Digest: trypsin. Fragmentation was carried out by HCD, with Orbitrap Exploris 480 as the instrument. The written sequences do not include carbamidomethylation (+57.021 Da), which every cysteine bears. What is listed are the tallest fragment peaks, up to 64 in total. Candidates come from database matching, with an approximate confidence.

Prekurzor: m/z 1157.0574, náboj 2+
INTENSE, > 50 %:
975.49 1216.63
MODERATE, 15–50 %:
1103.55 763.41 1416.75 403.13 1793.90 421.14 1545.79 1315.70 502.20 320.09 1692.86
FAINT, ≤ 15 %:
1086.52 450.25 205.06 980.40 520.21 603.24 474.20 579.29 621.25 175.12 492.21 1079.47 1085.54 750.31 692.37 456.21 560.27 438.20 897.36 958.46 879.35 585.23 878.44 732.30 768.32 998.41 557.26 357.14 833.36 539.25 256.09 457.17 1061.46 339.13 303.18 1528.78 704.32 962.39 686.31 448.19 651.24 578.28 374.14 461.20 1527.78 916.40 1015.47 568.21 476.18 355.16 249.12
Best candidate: M[+15.9949]GDTVTFETVIQPDALEFQR - 0.99
Elemental formula: C101H157N25O35S
Calculated monoisotopic mass: 2312.0995 Da
Mass error: +0.3 ppm
Bonds covered: 18 of 19
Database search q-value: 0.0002
Order not fixed by the main ion series: M1-G2
Ion assignments: 175.12 (y1) | 205.06 (b2) | 249.12 (int. TF) | 256.09 (b3-CH4SO) | 303.18 (y2) | 320.09 (b3) | 357.14 (b4-CH4SO) | 403.13 (b4-H2O) | 421.14 (b4) | 450.25 (y3) | 456.21 (b5-CH4SO) | 492.21 (a5) | 502.20 (b5-H2O) | 520.21 (b5) | 557.26 (b6-CH4SO) | 579.29 (y4) | 603.24 (b6-H2O) | 621.25 (b6) | 692.37 (y5) | 704.32 (b7-CH4SO) | 750.31 (b7-H2O) | 763.41 (y6) | 768.32 (b7) | 833.36 (b8-CH4SO) | 878.44 (y7) | 879.35 (b8-H2O) | 897.36 (b8) | 958.46 (y8-NH3) | 975.49 (y8) | 980.40 (b9-H2O) | 998.41 (b9) | 1079.47 (b10-H2O) | 1085.54 (y9-H2O) | 1086.52 (y9-NH3) | 1103.55 (y9) | 1216.63 (y10) | 1315.70 (y11) | 1416.75 (y12) | 1527.78 (y13-H2O) | 1528.78 (y13-NH3) | 1545.79 (y13) | 1692.86 (y14) | 1793.90 (y15)